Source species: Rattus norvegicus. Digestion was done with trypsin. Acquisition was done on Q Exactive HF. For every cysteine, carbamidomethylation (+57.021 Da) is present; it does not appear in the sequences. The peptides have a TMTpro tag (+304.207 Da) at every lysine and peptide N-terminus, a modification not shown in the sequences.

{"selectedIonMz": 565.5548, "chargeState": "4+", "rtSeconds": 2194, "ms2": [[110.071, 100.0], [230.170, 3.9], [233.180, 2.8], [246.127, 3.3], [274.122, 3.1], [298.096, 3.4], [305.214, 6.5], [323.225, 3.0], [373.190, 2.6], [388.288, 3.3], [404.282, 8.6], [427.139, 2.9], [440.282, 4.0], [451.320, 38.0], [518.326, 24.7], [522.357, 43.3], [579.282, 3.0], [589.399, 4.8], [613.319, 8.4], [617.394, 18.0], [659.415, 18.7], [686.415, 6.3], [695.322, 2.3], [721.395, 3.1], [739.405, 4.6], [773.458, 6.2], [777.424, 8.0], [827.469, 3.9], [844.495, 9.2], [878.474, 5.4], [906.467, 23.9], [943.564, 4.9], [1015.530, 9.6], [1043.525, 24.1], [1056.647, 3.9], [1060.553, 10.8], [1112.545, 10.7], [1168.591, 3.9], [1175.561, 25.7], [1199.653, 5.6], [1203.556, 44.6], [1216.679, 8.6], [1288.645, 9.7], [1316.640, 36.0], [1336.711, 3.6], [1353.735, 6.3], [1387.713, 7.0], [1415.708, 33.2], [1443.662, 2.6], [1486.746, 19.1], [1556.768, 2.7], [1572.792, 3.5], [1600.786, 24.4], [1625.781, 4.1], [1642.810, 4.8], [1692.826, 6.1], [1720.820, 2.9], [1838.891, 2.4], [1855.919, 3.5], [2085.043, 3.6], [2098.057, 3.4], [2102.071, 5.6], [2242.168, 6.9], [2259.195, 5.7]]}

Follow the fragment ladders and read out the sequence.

The precursor sits at m/z 565.5548 with charge 4+, so the neutral mass is 2258.190 Da.

y ions in order from the C-terminus, measured from water plus a proton (19.018):
y1 451.320: +432.302 = K(+304.21)
y2 522.357: +71.037 = A
y3 659.415: +137.058 = H
y4 773.458: +114.043 = N
y5 844.495: +71.037 = A
y6 943.564: +99.069 = V
y7 1056.647: +113.083 = L/I
y8 1216.679: +160.032 = C(+57.02)
y9 1353.735: +137.056 = H
y11 1642.810: +289.075 = a gap that could be C(+57.02) + E
y13 1855.919: +213.109 = a gap that could be G + R, or N + V
Delta (MH+ - last y): 403.28 = V with the terminal +304.21

b ladder from the N-terminus, baseline proton = 1.007:
b1 404.282: +403.275 = V with the terminal +304.21
b2 518.326: +114.044 = N
b3 617.394: +99.068 = V
b4 777.424: +160.030 = C(+57.02)
b5 906.467: +129.043 = E
b6 1043.525: +137.058 = H
b7 1203.556: +160.031 = C(+57.02)
b8 1316.640: +113.084 = L/I
b9 1415.708: +99.068 = V
b10 1486.746: +71.038 = A
b11 1600.786: +114.040 = N
Last b ion to whole peptide (MH+, less water): 640.40 = a gap that this step does not resolve

Answer: the peptide is VNVCEHCLVANHAK, with calculated mass 2258.191 Da. Caveat: nothing in these steps tells L from I.

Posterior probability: 99%
Peak annotations:
H immonium 110.071
int(CL-28) 246.127
int(CL) 274.122
int(HC) 298.096
cleaved tag 305.214
int(CLV) 373.190
b1 404.282
int(CEH) 427.139
y1 451.320
b2 518.326
y2 522.357
a3 589.399
b3 617.394
y3 659.415
y4 773.458
b4 777.424
y5-17 827.469
y5 844.495
a5 878.474
b5 906.467
y6 943.564
a6 1015.530
b6 1043.525
y7 1056.647
a7 1175.561
y8-17 1199.653
b7 1203.556
y8 1216.679
a8 1288.645
b8 1316.640
y9-17 1336.711
y9 1353.735
a9 1387.713
b9 1415.708
b10 1486.746
a11 1572.792
b11 1600.786
y11-17 1625.781
y11 1642.810
b12-17 1720.820
y13-17 1838.891
y13 1855.919
parent 2259.195